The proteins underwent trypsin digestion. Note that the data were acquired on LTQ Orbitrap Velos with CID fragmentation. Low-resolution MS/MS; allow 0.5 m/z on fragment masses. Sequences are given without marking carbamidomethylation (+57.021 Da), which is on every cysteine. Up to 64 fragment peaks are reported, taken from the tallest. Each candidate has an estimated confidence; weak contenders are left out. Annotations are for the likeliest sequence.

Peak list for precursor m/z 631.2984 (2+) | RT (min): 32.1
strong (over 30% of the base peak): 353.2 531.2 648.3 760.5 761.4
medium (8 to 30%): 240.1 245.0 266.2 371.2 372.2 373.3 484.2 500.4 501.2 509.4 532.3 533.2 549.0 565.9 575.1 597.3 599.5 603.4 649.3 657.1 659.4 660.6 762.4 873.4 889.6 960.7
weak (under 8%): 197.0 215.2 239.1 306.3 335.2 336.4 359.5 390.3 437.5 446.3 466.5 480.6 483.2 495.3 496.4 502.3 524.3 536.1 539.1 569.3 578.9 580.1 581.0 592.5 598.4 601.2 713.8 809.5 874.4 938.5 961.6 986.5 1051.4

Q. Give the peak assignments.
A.
| m/z | ion |
|---|---|
| 648.3 | y6+ |
| 761.4 | y7+ |
| 484.2 | b4-NH3+ |
| 762.4 | y7+ isotope |
| 889.6 | y8+ |
| 649.3 | y6+ isotope |
| 501.2 | b4+ |
| 509.4 | y9++ |
| 245.0 | b2+ |
| 373.3 | b3+ |
| 597.3 | b5-NH3+ |
| 483.2 | b4-H2O+ |
| 986.5 | b9+ |
| 446.3 | y4+ |

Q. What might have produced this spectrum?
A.
1. DEQQISDAVEK (secure)

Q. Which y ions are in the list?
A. y4, y6, y7, y8 and y9.

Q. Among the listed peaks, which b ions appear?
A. b2, b3, b4 and b9.

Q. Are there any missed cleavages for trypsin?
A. None.

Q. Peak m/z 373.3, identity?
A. mz=373.3; ion=b3+; description=the first 3 residues (DEQ), charge 1+